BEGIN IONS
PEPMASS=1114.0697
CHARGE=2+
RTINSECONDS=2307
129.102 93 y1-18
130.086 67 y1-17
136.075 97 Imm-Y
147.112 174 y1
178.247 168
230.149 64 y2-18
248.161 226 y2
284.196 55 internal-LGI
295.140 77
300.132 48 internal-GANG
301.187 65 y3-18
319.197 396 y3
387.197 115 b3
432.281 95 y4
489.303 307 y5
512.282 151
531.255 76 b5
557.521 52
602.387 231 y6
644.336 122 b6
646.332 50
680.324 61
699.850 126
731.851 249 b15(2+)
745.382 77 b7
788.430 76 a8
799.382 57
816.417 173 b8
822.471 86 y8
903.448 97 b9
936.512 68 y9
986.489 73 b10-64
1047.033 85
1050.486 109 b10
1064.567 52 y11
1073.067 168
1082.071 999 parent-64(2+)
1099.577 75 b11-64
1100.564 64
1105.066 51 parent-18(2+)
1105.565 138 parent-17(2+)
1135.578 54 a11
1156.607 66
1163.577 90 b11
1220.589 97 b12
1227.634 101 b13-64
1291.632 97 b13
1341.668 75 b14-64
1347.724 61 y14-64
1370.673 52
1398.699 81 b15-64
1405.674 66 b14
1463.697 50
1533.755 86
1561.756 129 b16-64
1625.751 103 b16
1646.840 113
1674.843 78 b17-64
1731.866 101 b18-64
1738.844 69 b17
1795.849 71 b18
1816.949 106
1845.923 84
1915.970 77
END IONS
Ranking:
1. RTEGSITASM[Oxidation]LGANGYLGIATK, probability 99%
Modified residues: oxidation on M10
Formula: C94H159N27O33S
Calculated monoisotopic mass: 2226.1314 Da
Error: -3.0 ppm
Backbone bonds with an ion: 18 of 21
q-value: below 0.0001
Observed mass: 2226.125 Da
Residues whose order the peaks leave open: R1-E3, G4-S5

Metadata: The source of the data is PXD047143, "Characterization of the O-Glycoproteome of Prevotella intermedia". Taxonomy: Prevotella intermedia ATCC 25611 = DSM 20706. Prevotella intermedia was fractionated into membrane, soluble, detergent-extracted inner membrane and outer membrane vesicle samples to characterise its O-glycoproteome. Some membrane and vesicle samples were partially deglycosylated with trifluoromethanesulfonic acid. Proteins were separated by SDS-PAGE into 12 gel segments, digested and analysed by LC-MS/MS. Sample conditions: strain: ATCC 25611. Enzyme: trypsin. Instrument: Orbitrap Fusion Lumos.